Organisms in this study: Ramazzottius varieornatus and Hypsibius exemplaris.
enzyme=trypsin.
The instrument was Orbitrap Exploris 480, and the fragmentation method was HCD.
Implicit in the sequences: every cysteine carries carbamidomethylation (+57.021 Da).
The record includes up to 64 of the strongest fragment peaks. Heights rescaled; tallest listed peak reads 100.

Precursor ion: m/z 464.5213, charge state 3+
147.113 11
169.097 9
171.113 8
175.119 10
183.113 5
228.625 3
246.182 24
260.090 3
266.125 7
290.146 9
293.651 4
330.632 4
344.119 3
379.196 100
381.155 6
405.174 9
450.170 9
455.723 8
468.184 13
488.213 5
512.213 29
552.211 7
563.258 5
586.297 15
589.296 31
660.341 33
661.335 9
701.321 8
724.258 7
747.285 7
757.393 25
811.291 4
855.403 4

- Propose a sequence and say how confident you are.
  HQDSLSGDM(+15.99)DDR
How sure: very strong

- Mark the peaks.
  b4 at 468.184 | y1 at 175.119 | y3 at 405.174 | y2 at 290.146 | b4-H2O at 450.170 | y6 at 724.258 | b2 at 266.125 | y4 at 552.211 | b3 at 381.155 | b5-H2O at 563.258 | y4-CH4SO at 488.213 | y7 at 811.291

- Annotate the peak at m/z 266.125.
  m/z 266.125 is due to b2, that is, the first 2 residues (HQ), charge 1+.

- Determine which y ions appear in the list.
  y1, y2, y3, y4, y6 and y7.

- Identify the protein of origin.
  Uncharacterized protein (RvY_01314-1, A0A1D1UQM0, Ramazzottius varieornatus), residues 62 to 73.

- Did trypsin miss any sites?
  No missed cleavages.